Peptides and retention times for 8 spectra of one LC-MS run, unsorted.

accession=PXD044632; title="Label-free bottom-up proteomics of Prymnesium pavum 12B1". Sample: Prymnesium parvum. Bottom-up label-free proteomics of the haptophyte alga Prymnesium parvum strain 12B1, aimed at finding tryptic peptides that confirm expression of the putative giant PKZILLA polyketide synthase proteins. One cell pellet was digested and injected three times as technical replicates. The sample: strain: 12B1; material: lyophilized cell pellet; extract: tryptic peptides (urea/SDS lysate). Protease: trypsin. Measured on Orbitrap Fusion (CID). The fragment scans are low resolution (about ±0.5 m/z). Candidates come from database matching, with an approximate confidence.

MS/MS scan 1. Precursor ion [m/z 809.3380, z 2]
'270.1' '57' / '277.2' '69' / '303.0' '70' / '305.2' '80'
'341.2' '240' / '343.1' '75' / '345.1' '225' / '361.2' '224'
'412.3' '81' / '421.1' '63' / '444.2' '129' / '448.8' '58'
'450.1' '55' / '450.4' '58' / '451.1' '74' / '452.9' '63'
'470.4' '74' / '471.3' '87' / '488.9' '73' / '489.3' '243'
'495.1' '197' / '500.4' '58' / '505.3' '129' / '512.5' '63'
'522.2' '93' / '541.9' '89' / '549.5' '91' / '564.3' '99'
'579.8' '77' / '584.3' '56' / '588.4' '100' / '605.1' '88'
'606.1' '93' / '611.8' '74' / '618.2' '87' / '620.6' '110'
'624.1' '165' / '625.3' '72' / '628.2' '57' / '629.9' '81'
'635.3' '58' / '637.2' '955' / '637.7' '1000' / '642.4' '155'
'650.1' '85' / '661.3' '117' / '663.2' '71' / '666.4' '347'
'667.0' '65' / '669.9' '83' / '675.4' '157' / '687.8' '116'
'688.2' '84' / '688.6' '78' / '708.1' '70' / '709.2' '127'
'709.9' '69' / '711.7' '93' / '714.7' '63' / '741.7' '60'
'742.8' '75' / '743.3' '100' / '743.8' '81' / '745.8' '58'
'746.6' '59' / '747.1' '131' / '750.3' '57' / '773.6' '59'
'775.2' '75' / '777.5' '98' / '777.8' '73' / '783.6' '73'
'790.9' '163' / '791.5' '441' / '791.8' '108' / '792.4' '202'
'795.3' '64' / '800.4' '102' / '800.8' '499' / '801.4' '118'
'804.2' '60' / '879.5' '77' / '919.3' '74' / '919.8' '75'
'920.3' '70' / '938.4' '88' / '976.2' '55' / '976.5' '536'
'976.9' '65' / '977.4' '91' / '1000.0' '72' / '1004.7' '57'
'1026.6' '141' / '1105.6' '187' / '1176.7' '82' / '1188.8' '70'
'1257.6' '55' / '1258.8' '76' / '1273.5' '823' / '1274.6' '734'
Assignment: GDATPAEGDEGEQWR, confident, 99%
Peak identities: 345.1 b4; 361.2 y2; 471.3 y3-H2O; 488.9 y8++; 489.3 y3; 618.2 y4; 637.7 y11++; 642.4 b7; 675.4 y5; 687.8 y12++; 800.8 precursor-H2O++; 976.5 y8; 1105.6 y9; 1176.7 y10; 1257.6 b13; 1273.5 y11; 1274.6 y11 13C
Recorded at 49.1 min

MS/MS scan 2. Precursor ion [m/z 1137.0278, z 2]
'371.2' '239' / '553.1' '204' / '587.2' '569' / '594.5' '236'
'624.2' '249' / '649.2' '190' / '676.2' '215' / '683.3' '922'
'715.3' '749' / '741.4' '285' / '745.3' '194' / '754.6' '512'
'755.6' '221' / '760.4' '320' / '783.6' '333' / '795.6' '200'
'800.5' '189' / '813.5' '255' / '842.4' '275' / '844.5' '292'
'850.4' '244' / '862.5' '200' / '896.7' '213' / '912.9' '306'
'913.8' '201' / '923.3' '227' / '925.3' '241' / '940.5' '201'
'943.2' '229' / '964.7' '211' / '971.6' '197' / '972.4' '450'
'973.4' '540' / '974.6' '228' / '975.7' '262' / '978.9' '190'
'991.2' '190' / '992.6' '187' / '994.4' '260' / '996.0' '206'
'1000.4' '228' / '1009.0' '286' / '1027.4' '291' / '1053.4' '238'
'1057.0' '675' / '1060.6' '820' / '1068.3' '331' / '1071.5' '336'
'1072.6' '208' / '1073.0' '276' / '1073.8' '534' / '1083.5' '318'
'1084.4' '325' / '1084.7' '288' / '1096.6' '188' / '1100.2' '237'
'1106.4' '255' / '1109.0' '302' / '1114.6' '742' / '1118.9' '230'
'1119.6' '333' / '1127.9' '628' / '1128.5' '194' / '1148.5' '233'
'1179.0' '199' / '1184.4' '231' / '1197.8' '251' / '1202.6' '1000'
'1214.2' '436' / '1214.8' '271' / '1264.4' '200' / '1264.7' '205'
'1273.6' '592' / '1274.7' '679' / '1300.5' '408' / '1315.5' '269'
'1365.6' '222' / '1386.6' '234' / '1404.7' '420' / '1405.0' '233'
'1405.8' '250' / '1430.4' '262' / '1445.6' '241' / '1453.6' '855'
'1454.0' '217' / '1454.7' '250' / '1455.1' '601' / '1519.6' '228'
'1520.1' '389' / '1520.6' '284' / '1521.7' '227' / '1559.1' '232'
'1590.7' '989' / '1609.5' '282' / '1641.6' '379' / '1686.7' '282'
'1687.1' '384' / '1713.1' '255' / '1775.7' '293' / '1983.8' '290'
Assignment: LQEQALADMAAASEEKPEAEAA, confident, 99%
Peak identities: 371.2 b3; 587.2 y6; 683.3 b6; 715.3 y7; 754.6 b7; 755.6 b7 13C; 760.4 y15++; 844.5 y8; 973.4 y9; 974.6 y9 13C; 992.6 b19++; 1000.4 b9; 1053.4 b10-H2O; 1057.0 b20++; 1060.6 y10; 1071.5 b10; 1072.6 b10 13C; 1127.9 precursor-H2O++; 1202.6 y12; 1273.6 y13; 1300.5 b13; 1386.6 y14-H2O; 1404.7 y14; 1519.6 y15; 1590.7 y16; 1686.7 b16; 1983.8 b19
Recorded at 85.7 min

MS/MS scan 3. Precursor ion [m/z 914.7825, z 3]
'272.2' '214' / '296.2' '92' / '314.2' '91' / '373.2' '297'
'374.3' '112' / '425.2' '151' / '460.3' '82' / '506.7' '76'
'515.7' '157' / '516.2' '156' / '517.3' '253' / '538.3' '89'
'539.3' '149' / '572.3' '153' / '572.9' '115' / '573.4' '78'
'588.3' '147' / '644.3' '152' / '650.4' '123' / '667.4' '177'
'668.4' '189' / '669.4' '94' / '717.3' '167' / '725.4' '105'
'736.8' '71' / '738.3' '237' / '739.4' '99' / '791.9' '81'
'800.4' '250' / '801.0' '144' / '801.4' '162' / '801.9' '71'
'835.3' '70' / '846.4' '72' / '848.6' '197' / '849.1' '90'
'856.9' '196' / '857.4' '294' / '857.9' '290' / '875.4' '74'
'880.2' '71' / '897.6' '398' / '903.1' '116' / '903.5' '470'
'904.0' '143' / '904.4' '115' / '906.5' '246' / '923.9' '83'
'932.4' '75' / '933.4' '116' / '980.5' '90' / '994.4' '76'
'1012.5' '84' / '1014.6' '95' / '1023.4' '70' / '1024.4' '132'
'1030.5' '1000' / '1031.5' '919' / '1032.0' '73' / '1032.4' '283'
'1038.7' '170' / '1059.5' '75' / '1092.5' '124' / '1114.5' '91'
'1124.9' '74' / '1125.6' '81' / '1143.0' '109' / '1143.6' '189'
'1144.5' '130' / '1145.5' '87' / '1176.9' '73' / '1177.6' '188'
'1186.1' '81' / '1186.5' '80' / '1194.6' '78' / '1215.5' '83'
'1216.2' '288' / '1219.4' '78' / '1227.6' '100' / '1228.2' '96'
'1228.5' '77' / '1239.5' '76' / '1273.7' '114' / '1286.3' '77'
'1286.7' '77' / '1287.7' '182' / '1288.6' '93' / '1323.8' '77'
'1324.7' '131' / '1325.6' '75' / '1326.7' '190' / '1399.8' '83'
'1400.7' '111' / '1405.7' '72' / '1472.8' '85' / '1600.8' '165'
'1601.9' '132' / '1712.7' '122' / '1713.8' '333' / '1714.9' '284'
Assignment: ITVPEGAGPGTTLEFELPSEEAGSTPR, confident, 99%
Peak identities: 272.2 y2; 296.2 b3-H2O; 314.2 b3; 373.2 y3; 460.3 y4; 517.3 y5; 572.3 y11++; 588.3 y6; 650.4 b7-H2O; 668.4 b7; 669.4 b7 13C; 717.3 y7; 725.4 b8; 800.4 b16++; 846.4 y8; 857.4 b17++; 932.4 y17++; 933.4 y9; 980.5 b11; 1012.5 y10-H2O; 1030.5 y10; 1125.6 y11-H2O; 1143.6 y11; 1144.5 y11 13C; 1194.6 b13; 1323.8 b14
Recorded at 102.9 min

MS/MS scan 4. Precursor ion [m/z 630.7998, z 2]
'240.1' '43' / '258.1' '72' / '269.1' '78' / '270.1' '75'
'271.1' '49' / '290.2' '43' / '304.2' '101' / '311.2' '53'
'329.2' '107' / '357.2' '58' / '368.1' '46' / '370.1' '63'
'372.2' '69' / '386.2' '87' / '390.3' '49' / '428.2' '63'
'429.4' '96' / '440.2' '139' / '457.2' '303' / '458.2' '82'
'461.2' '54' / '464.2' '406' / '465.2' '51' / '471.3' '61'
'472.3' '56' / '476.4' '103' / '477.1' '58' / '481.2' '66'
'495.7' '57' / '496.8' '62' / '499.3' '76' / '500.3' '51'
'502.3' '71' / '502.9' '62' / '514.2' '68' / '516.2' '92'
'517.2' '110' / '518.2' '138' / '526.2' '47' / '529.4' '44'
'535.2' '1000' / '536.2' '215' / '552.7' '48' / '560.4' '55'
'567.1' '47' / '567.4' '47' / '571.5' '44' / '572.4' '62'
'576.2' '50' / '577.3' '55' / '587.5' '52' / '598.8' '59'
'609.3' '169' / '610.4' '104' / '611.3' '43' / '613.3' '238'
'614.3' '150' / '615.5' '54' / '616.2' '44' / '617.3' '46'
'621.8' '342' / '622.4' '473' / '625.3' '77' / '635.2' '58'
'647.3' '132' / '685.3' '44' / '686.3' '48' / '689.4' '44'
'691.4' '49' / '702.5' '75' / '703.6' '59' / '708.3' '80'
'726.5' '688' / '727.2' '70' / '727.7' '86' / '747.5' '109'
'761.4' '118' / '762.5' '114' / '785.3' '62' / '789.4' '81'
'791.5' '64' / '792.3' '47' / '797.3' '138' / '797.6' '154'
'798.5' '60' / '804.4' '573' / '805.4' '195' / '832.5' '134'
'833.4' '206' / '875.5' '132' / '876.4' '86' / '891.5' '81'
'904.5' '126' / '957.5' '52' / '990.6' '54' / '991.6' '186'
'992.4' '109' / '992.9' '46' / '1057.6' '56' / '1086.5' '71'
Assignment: GAEQAGLVAC(cam)ER, confident, 99%
Peak identities: 240.1 b3-H2O; 258.1 b3; 304.2 y2; 368.1 b4-H2O; 386.2 b4; 440.2 b5-NH3; 457.2 b5; 458.2 b5 13C; 464.2 y3; 465.2 y3 13C; 514.2 b6; 517.2 y4-H2O; 518.2 y4-NH3; 535.2 y4; 536.2 y4 13C; 609.3 b7-H2O; 617.3 y5-NH3; 621.8 precursor-H2O++; 708.3 b8-H2O; 726.5 b8; 747.5 y6; 804.4 y7; 805.4 y7 13C; 875.5 y8; 876.4 y8 13C; 957.5 b10; 1086.5 b11
Recorded at 38.0 min

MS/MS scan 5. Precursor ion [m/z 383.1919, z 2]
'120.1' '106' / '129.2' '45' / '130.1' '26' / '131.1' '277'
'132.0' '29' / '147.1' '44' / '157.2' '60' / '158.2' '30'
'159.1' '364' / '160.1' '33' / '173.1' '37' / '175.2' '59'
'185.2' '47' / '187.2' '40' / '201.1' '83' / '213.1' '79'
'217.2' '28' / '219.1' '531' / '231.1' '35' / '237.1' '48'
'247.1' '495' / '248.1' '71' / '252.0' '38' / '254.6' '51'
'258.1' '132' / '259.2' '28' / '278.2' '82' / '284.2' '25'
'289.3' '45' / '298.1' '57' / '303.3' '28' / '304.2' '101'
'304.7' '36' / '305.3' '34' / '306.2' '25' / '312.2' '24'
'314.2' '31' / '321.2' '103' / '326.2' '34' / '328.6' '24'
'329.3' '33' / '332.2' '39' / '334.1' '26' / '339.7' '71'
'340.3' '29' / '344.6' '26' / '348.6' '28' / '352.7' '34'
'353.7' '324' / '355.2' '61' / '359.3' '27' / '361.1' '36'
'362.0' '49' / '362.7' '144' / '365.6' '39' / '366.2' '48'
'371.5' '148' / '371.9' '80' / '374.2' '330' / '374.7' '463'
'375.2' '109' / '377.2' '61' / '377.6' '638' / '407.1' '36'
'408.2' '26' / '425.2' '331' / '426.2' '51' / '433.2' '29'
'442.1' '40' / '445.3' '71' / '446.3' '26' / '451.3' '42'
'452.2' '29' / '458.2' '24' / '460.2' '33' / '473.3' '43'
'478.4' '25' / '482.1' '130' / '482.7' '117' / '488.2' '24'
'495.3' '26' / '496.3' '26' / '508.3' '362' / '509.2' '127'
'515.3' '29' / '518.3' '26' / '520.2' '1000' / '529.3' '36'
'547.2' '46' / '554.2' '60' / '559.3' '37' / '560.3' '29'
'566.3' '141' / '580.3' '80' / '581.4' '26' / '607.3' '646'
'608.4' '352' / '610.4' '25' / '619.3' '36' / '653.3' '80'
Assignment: SAVTEMK, probable, 95%
Peak identities: 131.1 a2; 147.1 y1; 159.1 b2; 258.1 b3; 278.2 y2; 304.2 y5++; 359.3 b4; 374.2 precursor-H2O++; 407.1 y3; 488.2 b5; 508.3 y4; 509.2 y4 13C; 607.3 y5; 619.3 b6
Recorded at 15.0 min

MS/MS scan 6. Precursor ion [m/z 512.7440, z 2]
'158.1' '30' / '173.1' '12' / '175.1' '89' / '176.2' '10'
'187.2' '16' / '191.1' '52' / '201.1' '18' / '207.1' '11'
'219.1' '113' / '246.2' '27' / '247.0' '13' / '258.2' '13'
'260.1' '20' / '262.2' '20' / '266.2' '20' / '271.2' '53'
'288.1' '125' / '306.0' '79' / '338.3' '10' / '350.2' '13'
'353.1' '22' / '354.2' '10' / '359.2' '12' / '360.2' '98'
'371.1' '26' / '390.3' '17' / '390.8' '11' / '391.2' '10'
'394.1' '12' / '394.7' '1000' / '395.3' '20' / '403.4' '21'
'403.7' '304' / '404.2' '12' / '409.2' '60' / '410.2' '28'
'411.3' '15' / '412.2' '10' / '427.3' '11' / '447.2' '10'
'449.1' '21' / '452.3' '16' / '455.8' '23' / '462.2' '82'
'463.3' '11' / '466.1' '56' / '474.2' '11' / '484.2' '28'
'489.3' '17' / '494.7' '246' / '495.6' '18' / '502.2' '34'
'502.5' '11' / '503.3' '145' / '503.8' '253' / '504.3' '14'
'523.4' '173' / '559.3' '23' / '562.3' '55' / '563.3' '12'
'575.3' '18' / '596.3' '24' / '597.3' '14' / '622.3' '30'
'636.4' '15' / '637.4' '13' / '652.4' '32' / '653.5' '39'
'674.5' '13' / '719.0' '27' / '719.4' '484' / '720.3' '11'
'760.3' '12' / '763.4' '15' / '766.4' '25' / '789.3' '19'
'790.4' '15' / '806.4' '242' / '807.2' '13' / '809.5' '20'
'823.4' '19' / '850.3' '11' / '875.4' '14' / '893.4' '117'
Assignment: MSSPVGGFSR, confident, 99%
Peak identities: 158.1 y1-NH3; 175.1 y1; 191.1 a2; 219.1 b2; 288.1 b3-H2O; 306.0 b3; 360.2 y7++; 394.7 y8-H2O++; 403.7 y8++; 409.2 y3; 449.1 y4-NH3; 466.1 y4; 484.2 b5-H2O; 502.2 b5; 503.8 precursor-H2O++; 523.4 y5; 559.3 b6; 622.3 y6; 719.4 y7; 720.3 y7 13C; 806.4 y8; 893.4 y9
Recorded at 52.8 min

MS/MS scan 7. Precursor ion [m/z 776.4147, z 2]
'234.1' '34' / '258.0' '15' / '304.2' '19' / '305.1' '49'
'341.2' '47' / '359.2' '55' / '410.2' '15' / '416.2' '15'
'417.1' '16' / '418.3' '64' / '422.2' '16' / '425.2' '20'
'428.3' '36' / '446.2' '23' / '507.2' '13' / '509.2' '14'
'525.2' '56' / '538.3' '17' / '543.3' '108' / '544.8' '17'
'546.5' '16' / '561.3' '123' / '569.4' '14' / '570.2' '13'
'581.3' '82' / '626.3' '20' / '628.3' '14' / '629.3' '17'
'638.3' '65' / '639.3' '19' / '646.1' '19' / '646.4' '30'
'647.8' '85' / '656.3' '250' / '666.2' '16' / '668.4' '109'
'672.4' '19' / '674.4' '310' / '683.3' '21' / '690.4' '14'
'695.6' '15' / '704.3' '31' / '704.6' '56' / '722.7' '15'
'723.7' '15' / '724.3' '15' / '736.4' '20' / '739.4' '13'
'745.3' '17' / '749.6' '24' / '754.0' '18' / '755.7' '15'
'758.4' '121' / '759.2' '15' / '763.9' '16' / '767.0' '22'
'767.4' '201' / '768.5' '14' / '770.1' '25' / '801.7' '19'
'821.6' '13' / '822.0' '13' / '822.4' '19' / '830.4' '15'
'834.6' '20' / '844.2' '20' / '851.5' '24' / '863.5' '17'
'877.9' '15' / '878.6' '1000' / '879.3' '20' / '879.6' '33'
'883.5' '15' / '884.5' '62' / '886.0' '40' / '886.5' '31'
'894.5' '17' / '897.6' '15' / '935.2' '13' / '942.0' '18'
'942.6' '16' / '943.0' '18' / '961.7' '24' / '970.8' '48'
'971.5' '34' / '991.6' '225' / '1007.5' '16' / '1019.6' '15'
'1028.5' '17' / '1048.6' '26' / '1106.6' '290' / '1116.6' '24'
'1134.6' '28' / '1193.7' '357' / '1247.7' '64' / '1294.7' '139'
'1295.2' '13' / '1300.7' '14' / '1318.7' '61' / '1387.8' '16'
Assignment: SGLTSDLPLSYLASK, confident, 99%
Peak identities: 234.1 y2; 305.1 y3; 341.2 b4-H2O; 359.2 b4; 428.3 b5-H2O; 446.2 b5; 543.3 b6-H2O; 561.3 b6; 581.3 y5; 646.4 a7; 647.8 y12++; 656.3 b7-H2O; 668.4 y6; 674.4 b7; 704.6 y13++; 767.4 precursor-H2O++; 878.6 y8; 884.5 b9; 971.5 b10; 991.6 y9; 1106.6 y10; 1116.6 b11-H2O; 1134.6 b11; 1193.7 y11; 1247.7 b12; 1294.7 y12; 1318.7 b13
Recorded at 102.7 min

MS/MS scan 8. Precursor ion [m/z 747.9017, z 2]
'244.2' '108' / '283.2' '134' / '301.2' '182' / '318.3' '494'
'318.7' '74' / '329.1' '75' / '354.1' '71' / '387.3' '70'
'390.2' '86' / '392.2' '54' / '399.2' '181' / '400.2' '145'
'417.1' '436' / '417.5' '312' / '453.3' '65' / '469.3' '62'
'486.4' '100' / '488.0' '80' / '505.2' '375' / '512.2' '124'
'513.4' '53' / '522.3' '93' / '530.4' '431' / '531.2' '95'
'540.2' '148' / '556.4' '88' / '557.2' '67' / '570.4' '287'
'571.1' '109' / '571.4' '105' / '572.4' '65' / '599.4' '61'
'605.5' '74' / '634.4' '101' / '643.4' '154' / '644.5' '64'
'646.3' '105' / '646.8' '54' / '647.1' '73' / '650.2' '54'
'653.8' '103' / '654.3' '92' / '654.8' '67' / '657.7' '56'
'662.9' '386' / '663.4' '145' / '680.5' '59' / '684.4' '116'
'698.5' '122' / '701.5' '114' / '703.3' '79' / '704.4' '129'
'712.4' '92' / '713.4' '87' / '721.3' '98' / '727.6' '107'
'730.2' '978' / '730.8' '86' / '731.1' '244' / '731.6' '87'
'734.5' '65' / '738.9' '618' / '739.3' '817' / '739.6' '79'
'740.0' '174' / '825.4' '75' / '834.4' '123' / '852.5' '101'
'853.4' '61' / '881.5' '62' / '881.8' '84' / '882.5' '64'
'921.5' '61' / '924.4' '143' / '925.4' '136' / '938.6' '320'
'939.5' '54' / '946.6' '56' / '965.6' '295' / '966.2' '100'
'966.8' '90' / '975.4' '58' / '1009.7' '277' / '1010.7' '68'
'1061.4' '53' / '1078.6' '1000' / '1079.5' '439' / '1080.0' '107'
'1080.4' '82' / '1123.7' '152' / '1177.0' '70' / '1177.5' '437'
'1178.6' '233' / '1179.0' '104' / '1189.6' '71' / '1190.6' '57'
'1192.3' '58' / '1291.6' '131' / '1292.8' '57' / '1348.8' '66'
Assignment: VAGGSNAGHTIIVNGK, confident, 99%
Peak identities: 301.2 y3-NH3; 318.3 y3; 399.2 y4-H2O; 417.5 y4; 469.3 b6-NH3; 486.4 b6; 505.2 y10++; 530.4 y5; 540.2 b7-NH3; 634.4 y13++; 643.4 y6; 644.5 y6 13C; 662.9 y14++; 698.5 y15++; 727.6 y7-NH3; 734.5 b9-NH3; 739.3 precursor-H2O++; 834.4 b10-H2O; 852.5 b10; 853.4 b10 13C; 938.6 y9; 939.5 y9 13C; 965.6 b11; 1009.7 y10; 1010.7 y10 13C; 1078.6 b12; 1079.5 b12 13C; 1123.7 y11; 1291.6 b14; 1292.8 b14 13C; 1348.8 b15
Recorded at 27.2 min